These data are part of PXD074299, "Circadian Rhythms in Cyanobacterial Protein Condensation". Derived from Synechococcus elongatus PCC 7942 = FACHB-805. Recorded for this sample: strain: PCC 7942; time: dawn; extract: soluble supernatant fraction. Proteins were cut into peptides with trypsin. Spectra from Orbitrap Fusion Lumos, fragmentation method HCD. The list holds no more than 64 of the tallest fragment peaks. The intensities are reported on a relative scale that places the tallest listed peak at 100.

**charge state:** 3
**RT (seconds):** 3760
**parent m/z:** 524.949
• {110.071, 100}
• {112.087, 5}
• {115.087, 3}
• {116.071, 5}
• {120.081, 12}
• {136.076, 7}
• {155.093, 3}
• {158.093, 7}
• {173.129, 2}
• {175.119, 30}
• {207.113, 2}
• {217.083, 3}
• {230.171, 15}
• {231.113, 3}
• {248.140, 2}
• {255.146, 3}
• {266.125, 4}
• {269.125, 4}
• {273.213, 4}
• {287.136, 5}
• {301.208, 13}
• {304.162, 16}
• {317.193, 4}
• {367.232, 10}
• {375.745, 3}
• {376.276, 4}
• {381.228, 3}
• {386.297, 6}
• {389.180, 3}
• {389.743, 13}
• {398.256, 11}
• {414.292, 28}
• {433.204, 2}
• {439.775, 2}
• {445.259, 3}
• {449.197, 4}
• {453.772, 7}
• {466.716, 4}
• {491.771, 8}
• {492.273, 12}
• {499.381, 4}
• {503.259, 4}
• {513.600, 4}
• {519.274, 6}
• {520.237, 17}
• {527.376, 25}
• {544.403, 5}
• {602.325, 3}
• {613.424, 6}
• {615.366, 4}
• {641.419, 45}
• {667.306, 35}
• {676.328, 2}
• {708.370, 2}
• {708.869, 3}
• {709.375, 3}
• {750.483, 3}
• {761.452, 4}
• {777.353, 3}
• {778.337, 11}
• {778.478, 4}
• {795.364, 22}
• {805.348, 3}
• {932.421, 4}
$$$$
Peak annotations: [(110.071, "immonium H"), (112.087, "immonium R-NH3"), (120.081, "immonium F"), (158.093, "y1-NH3"), (175.119, "y1"), (217.083, "internal-SE"), (230.171, "tag ion"), (266.125, "internal-HQ"), (273.213, "a1"), (287.136, "y2-NH3"), (301.208, "b1"), (304.162, "y2"), (381.228, "b5-NH3 2+"), (386.297, "a2"), (389.180, "y6-H2O 2+"), (389.743, "b5 2+"), (414.292, "b2"), (433.204, "y3"), (445.259, "b6-NH3 2+"), (453.772, "b6 2+"), (466.716, "y7 2+"), (499.381, "a3"), (519.274, "p-NH3 3+"), (520.237, "y4"), (527.376, "b3"), (613.424, "a4"), (641.419, "b4"), (667.306, "y5"), (750.483, "a5"), (761.452, "b5-NH3"), (777.353, "y6-H2O"), (778.337, "y6-NH3"), (778.478, "b5"), (795.364, "y6"), (932.421, "y7")]
First choice: (tmt)-ALLNHQFSEER, firm, 99%
Modified residues: a TMT 6/10/11-plex tag on the N-terminus
Molecular formula: C66[13C]4H110N19[15N]O21
Theoretical neutral mass: 1571.8259 Da
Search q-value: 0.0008
Termini: one end was not made by the enzyme
Order not shown by the fragments: none